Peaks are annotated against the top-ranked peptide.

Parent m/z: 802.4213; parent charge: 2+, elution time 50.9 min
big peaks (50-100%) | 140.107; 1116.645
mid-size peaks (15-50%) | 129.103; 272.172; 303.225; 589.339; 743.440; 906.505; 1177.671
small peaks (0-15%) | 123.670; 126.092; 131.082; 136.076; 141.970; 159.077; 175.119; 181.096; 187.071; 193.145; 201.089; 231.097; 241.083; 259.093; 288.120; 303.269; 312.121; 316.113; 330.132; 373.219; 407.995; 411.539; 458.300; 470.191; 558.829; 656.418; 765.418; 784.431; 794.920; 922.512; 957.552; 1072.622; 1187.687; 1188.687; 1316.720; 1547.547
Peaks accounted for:
y1 +R	175.119
y2 +P	272.172
y3 +T	373.219
y5 +K[+56.0262]V	656.418
y6 +S	743.440
y7 +Y	906.505
y9 +PL	1116.645
y9^2	558.829
y10 +A	1187.687
y11 +E	1316.720
b2 +SA	159.077
b3 +E	288.120
b5-H2O	470.191
a2	131.082
int. AE	201.089
int. EE-CO	231.097
int. EE-H2O	241.083
int. EE	259.093
int. AEE-H2O	312.121
int. AEE	330.132
imm. Y	136.076
y10 13C	1188.687
Sequence: SAEEAPLYSK[+56.0262]VTPR (confidence 90%)
Modifications: propionylation on K10 | Calculated monoisotopic mass: 1602.8253 Da | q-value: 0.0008 | Neutral mass: 1602.828 Da

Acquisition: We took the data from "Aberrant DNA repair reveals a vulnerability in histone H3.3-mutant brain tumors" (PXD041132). The sample was prepared from Homo sapiens. Sample details: strain: U2OS; material: cells (histone gel bands from total extract). Protease for the digest: trypsin. The instrument in this experiment was Q Exactive HF; ions were fragmented by HCD.